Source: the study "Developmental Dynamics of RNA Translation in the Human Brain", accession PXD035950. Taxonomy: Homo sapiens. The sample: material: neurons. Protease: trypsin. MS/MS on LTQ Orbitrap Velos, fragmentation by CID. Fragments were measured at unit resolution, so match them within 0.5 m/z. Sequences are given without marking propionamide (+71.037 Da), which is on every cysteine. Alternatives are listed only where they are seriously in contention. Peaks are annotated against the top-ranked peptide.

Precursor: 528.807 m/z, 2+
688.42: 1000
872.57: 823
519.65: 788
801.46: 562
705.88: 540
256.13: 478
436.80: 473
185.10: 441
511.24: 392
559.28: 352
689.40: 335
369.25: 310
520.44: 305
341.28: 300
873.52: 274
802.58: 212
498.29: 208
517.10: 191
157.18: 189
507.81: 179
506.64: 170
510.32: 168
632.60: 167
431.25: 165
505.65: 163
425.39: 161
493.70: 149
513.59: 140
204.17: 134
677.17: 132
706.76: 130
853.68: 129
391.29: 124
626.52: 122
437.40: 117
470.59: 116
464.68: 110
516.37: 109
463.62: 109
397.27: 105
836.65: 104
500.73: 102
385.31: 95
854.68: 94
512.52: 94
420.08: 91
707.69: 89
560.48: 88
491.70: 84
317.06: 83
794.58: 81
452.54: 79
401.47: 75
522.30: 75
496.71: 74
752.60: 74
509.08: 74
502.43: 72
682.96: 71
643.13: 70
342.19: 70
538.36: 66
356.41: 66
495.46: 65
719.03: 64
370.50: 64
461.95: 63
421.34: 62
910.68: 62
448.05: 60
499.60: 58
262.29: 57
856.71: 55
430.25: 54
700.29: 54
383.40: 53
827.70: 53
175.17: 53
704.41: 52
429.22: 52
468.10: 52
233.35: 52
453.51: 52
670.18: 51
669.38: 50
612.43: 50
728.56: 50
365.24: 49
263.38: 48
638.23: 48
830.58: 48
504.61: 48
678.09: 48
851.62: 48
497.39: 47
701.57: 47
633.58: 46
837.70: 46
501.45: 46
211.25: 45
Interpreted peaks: y2 (204.17) | y4 (431.25) | y5 (559.28) | y6 (688.42) | y7 (801.46) | y8 (872.57) | y8++ (436.80) | b2 (185.10) | b3 (256.13) | b4 (369.25) | b5 (498.29) | a2 (157.18) | a4 (341.28) | p-H2O++ (519.65) | y5 13C (560.48) | y6 13C (689.40) | y7 13C (802.58) | y8 13C (873.52)
Rank 1: ALAIEQNLGK
Probability correct: 99%
Modified residues: none; Molecular formula: C46H81N13O15; Explained intensity: 48%; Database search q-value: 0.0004; From protein: Microtubule-associated protein 1B (MAP1B, P46821); Species: Homo sapiens; Cleavage: one end was not made by the enzyme; Residues whose order the peaks leave open: A1-L2, N7-L8, G9-K10